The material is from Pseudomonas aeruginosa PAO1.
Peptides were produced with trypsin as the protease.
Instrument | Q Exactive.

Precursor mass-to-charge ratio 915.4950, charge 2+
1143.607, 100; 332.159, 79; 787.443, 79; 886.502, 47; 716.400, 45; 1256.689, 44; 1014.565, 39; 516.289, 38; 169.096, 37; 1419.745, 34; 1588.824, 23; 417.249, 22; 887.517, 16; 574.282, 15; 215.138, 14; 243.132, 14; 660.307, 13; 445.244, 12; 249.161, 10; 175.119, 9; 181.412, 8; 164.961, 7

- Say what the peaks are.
  1143.607 -> y(11), 332.159 -> internal PAY, 787.443 -> y(8), 886.502 -> y(9), 716.400 -> y(7), 1256.689 -> y(12), 1014.565 -> y(10), 516.289 -> y(5), 169.096 -> internal PA, 1419.745 -> y(13), 574.282 -> b(5), 215.138 -> a(2), 243.132 -> b(2), 445.244 -> internal PAYI, 175.119 -> y(1)

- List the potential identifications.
  LEPAYIEQVATVGNAVR, almost certain, 99%

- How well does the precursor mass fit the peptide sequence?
  m/z calculated: 915.4914. Resulting error: +3.9 ppm.